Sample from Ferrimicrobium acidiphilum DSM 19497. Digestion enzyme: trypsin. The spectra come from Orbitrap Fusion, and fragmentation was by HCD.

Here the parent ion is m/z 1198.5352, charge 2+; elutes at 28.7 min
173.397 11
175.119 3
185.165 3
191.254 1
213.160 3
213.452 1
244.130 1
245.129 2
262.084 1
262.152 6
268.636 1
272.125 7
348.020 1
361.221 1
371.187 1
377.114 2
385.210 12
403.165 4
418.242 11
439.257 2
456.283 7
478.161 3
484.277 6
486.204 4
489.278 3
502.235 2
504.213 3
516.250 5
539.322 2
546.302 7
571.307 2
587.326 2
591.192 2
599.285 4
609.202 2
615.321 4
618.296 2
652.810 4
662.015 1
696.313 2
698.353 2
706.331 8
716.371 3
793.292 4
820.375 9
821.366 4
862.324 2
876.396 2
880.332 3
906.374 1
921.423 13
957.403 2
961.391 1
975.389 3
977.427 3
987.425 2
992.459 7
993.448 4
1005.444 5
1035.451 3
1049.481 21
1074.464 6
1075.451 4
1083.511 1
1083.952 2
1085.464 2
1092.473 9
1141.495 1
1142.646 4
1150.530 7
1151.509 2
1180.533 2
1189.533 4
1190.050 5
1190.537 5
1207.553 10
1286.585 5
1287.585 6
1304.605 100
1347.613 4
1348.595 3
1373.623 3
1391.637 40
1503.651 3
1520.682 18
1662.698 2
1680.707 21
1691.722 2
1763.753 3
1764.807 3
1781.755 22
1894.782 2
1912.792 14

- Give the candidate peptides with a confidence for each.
  LVN[Deamidated]GVMTC[Carbamidomethyl]ESPGTGATNC[Carbamidomethyl]GAGVSR
Match confidence: 95%

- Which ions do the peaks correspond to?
  1304.605 [y14+]; 1391.637 [y15+]; 1781.755 [y18+]; 1680.707 [y17+]; 1049.481 [y11+]; 1520.682 [y16+]; 1912.792 [y19+]; 921.423 [y9+]; 385.210 [b4+]; 418.242 [y4+]; 1207.553 [y13+]; 820.375 [y8+]; 1092.473 [b10+]; 706.331 [y7+]; 456.283 [a5+]; 272.125 [VN[Deamidated]G internal]; 546.302 [y6+]; 1150.530 [y12+]; 992.459 [y10+]; 1074.464 [b10-H2O+]; 484.277 [b5+]; 262.152 [y2+]; 1287.585 [y14-NH3+]; 1286.585 [y14-H2O+]; 1005.444 [b9+]; 1190.537 [y13-NH3+]; 1189.533 [b11+]; 1075.451 [b10-NH3+]; 615.321 [b6+]; 403.165 [N[Deamidated]GVM internal]; 652.810 [y14++]; 1373.623 [y15-H2O+]; 1763.753 [y18-H2O+]; 185.165 [a2+]; 1503.651 [y16-NH3+]; 716.371 [b7+]; 175.119 [y1+]; 478.161 [TC[Carbamidomethyl]ES internal]; 489.278 [y5+]; 213.160 [b2+]; 698.353 [b7-H2O+]; 1662.698 [y17-H2O+]; 876.396 [b8+]; 1894.782 [y19-H2O+]; 587.326 [a6+]; 1083.952 [y22-NH3++]; 987.425 [b9-H2O+]; 377.114 [C[Carbamidomethyl]ES internal]; 245.129 [y2-NH3+]; 361.221 [y3+]; 262.084 [TC[Carbamidomethyl] internal]; 244.130 [GVS internal]